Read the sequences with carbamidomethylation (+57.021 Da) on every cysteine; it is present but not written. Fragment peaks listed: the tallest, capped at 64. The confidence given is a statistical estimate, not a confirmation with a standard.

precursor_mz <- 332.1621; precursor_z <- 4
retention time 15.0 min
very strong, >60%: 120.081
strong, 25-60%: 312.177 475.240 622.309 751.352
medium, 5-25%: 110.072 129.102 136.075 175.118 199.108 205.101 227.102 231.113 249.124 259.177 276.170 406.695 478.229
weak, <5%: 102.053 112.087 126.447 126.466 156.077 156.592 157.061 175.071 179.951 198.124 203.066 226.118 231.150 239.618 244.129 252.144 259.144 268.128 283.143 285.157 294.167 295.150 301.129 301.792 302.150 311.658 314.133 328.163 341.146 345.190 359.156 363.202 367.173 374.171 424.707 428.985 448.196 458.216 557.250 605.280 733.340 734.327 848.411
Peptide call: FKSDPEFYHR
ID confidence: 98%
Formula: C62H84N16O17
Calculated monoisotopic mass: 1324.6200 Da
Precursor mass error: -0.6 ppm
Share of listed intensity explained: 80%
Bonds covered: 8 of 9
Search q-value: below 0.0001
Protein match: Uncharacterized protein (SMACR_00232, A0A8S9A805)
Location: 293-302
Species: Sordaria macrospora
Stretches of unproven order: F1-K2
Peaks accounted for: 175.118 [y1]; 312.177 [y2]; 156.592 [y2^2]; 475.240 [y3]; 622.309 [y4]; 311.658 [y4^2]; 751.352 [y5]; 848.411 [y6]; 424.707 [y6^2]; 276.170 [b2]; 363.202 [b3]; 478.229 [b4]; 239.618 [b4^2]; 294.167 [y2-H2O]; 295.150 [y2-NH3]; 458.216 [y3-NH3]; 605.280 [y4-NH3]; 733.340 [y5-H2O]; 734.327 [y5-NH3]; 367.173 [y5-H2O^2]; 259.144 [b2-NH3]; 345.190 [b3-H2O]; 175.071 [int(SD-CO)]; 199.108 [int(PE-CO)]; 203.066 [int(SD)]; 227.102 [int(PE)]; 301.129 [int(YH)]; 374.171 [int(PEF)]; 448.196 [int(FYH)]; 110.072 [imm(H)]; 112.087 [imm(R-NH3)]; 120.081 [imm(F)]; 136.075 [imm(Y)]

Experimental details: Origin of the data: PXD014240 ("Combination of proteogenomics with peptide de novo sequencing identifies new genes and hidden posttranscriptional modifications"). Species sampled: Sordaria macrospora. Sample conditions: strain: R19027 (wild type); genotype: wild type; genome: PRJNA391581; material: mycelium; time: 7 days; medium: BMM liquid medium; method: trypsin digestion, pH 8. For digestion, trypsin was used.